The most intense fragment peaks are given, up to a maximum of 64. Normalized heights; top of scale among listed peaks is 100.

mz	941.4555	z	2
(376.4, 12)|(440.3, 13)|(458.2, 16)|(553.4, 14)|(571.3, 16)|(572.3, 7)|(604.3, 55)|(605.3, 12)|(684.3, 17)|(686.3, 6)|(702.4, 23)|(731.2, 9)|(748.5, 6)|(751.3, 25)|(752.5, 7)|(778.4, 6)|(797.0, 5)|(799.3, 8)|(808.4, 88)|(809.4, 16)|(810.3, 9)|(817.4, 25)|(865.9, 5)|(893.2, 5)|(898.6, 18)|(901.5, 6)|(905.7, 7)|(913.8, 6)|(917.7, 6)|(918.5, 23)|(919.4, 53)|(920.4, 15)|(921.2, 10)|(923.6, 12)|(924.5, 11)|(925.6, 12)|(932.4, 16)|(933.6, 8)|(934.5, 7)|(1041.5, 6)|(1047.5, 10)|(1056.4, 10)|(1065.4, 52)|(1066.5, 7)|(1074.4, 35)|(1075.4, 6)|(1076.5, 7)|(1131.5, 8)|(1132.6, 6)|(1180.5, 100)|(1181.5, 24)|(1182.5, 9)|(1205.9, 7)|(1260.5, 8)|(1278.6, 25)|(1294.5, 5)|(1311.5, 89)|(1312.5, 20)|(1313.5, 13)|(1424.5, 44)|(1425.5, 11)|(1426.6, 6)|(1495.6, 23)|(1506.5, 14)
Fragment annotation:
y7 1180.5
y8 1311.5
y4 808.4
y2 604.3
y5-NH3 919.4
y6 1065.4
y9 1424.5
b10 1074.4
y3 751.3
b8 817.4
b12 1278.6
y7 M+1 1181.5
b7 702.4
y5-H2O 918.5
y10 1495.6
y8 M+1 1312.5
b7-H2O 684.3
b6 571.3
y4 M+1 809.4
p-H2O^2+ 932.4
b5 458.2
y5-NH3 M+1 920.4
b13 1506.5
b6-H2O 553.4
b5-H2O 440.3
y1 376.4
y2 M+1 605.3
y9 M+1 1425.5
y6-H2O 1047.5
b10-H2O 1056.4
b12-H2O 1260.5
b8-H2O 799.3
b11 1131.5
b6 M+1 572.3
y6 M+1 1066.5
y3 M+1 752.5
y10^2+ 748.5
b10 M+1 1075.4
b11 M+1 1132.6
y8-NH3 1294.5
Top hit: TGDIALMDEQGFC(+125.05)K(+229.16)
Confidence: 0.99
Other possibilities: none close
Modifications: N-ethylmaleimide on C13 and a TMT 6/10/11-plex tag on K14; Calculated mass: 1880.8851 Da; Bond coverage: 9 of 13; Order taken from the database: T1-I4, E9-Q10

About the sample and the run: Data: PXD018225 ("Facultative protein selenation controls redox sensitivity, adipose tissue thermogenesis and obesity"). The sample material stems from Mus musculus. Proteins were proteolysed with trypsin. Instrument used: LTQ Orbitrap Velos. Fragmentation used: CID. Fragments were measured at unit resolution, so match them within 0.5 m/z.